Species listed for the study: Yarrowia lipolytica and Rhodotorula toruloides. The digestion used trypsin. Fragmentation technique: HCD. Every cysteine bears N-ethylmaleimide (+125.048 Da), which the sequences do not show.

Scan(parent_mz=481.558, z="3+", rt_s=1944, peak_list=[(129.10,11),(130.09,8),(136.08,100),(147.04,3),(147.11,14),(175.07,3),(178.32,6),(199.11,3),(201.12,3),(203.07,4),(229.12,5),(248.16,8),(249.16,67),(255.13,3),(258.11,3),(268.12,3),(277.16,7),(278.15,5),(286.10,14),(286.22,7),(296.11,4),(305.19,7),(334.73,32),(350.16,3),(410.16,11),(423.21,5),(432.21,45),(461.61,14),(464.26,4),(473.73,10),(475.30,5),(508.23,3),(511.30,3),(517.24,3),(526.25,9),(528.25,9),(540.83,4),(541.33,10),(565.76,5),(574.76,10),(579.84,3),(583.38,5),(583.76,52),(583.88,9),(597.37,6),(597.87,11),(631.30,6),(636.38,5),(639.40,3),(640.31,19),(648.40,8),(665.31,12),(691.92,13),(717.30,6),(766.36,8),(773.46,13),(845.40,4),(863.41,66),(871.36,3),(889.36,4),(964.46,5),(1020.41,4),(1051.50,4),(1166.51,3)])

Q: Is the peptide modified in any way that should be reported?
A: No modification to report.

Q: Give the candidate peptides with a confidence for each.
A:
1. YLDSTPTHSYMK [very high, 99%]

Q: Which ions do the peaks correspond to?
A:
y1-H2O: 129.10
y1-NH3: 130.09
immonium Y: 136.08
y1: 147.11
int(DS-CO): 175.07
int(TP): 199.11
int(LD-CO): 201.12
int(DS): 203.07
int(LD): 229.12
a2: 249.16
b2: 277.16
y2: 278.15
y7-H2O^2: 423.21
y7^2: 432.21
y8-H2O^2: 473.73
y9-H2O^2: 517.24
y9^2: 526.25
y4: 528.25
y10-H2O^2: 574.76
y10^2: 583.76
y11-H2O^2: 631.30
y11^2: 640.31
y5: 665.31
int(PTHSYM): 717.30
y6: 766.36
y7-H2O: 845.40
y7: 863.41
y8: 964.46
y9: 1051.50
y10: 1166.51

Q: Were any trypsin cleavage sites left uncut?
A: Missed cleavages: none.

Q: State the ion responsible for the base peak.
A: That's immonium Y at m/z 136.08, in other words the immonium ion of tyrosine.